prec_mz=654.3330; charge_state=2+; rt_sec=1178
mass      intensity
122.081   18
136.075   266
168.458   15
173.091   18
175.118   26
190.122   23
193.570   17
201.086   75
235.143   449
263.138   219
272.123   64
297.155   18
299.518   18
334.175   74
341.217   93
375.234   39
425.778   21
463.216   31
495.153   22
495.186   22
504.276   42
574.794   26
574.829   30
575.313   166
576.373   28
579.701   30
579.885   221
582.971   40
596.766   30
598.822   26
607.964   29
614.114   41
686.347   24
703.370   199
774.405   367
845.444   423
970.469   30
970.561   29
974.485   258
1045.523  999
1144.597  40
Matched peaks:
- 175.118: y(1)
- 375.234: y(3)
- 504.276: y(4)
- 575.313: y(5)
- 703.370: y(6)
- 774.405: y(7)
- 845.444: y(8)
- 974.485: y(9)
- 1045.523: y(10)
- 1144.597: y(11)
- 263.138: b(2)
- 334.175: b(3)
- 463.216: b(4)
- 686.347: y(6)-NH3
- 235.143: a(2)
- 173.091: internal-AE-CO
- 201.086: internal-AE
- 272.123: internal-AEA
- 136.075: Imm-Y
Best hit: YVAEAAQAESLR
Confidence in the match: secure
Chemical formula: C56H90N16O20
Theoretical neutral mass: 1306.6517 Da
Error: -0.2 ppm
Bond coverage: 10 of 11
Precursor neutral mass: 1306.651 Da

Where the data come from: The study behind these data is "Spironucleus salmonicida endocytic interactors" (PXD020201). Origin (species): Spironucleus salmonicida. Native anti-HA co-immunoprecipitation from wild-type and HA-CHC transgenic S. salmonicida trophozoites without cross-linking; SDS-PAGE, Instant blue staining, in-gel trypsin digestion; label-free LC-MS/MS on Orbitrap Fusion Lumos; Scaffold spectral-count filtering. The sample: extract: native anti-HA co-immunoprecipitation eluate. Proteins were proteolysed with trypsin. Data were collected on Orbitrap Fusion Lumos.